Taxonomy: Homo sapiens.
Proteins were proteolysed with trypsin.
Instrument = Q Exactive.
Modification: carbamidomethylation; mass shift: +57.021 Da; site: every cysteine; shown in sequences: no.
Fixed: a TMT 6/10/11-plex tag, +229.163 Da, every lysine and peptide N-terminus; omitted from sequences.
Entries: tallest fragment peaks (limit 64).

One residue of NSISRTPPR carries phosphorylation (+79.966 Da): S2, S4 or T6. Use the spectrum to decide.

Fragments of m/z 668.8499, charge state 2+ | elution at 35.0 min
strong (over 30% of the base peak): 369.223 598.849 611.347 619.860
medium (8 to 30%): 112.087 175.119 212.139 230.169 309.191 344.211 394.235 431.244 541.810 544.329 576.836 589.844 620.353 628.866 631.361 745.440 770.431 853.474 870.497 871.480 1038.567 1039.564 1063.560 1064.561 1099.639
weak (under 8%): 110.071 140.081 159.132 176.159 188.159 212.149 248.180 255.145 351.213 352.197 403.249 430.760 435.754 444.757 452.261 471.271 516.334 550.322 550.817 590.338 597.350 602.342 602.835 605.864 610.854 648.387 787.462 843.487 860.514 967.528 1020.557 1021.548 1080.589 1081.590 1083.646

T6 carries the modification: NSISRT[Phospho]PPR. A modification at T6 accounts for b5^2+ at 394.235, b4 at 631.361 and b5 at 787.462, whereas one at S4 does not. Fits T6, not S2: b2 at 431.244, b3 at 544.329 and b4 at 631.361.

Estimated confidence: firm, 99%
Matched peaks:
m/z 112.087: imm(R-NH3)
m/z 175.119: y1
m/z 230.169: tag ion
m/z 255.145: y2-NH3
m/z 344.211: b1
m/z 351.213: y3-H2O
m/z 352.197: y3-NH3
m/z 369.223: y3
m/z 394.235: b5^2+
m/z 403.249: a2
m/z 431.244: b2
m/z 435.754: b6-H3PO4^2+
m/z 452.261: y4-H3PO4
m/z 516.334: a3
m/z 544.329: b3
m/z 619.860: prec-H3PO4^2+
m/z 631.361: b4
m/z 770.431: b5-NH3
m/z 787.462: b5
m/z 870.497: b6-H3PO4